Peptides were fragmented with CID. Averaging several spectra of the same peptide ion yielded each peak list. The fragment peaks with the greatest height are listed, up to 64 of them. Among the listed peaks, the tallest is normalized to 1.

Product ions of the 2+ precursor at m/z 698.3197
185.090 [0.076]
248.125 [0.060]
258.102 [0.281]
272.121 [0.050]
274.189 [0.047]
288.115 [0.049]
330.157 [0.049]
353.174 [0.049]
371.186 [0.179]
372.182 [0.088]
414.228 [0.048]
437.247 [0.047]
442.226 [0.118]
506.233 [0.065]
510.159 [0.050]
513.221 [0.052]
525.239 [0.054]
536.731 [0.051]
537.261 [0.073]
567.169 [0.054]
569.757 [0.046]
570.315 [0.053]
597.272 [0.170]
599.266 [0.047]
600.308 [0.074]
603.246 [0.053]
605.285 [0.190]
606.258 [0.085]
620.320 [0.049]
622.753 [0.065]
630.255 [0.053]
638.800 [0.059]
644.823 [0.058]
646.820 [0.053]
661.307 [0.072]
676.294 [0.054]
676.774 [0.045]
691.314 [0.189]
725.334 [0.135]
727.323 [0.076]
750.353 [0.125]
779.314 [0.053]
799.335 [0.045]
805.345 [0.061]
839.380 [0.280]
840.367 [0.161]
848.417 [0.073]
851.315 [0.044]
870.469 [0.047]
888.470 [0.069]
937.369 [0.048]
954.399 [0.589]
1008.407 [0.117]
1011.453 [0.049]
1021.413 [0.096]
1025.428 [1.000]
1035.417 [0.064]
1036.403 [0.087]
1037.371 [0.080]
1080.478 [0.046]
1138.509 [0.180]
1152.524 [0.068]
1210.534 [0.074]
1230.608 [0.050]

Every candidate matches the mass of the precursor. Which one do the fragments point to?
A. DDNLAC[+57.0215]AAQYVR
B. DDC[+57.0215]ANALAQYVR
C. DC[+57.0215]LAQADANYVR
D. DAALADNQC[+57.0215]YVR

DAALADNQC[+57.0215]YVR, listed as D. The matched b and y ions number 2 for A, 2 for B, 2 for C and 15 for D.

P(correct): 0.99
Marked peaks: {"274.19": "y(2)", "437.25": "y(3)", "597.27": "y(4)", "725.33": "y(5)", "839.38": "y(6)", "954.40": "y(7)", "1025.43": "y(8)", "513.22": "y(8)++", "1138.51": "y(9)", "569.76": "y(9)++", "605.29": "y(10)++", "258.10": "b(3)", "371.19": "b(4)", "442.23": "b(5)", "799.34": "b(8)", "937.37": "y(7)-NH3", "1008.41": "y(8)-NH3", "353.17": "b(4)-H2O", "414.23": "a(5)", "372.18": "b(4) M+1"}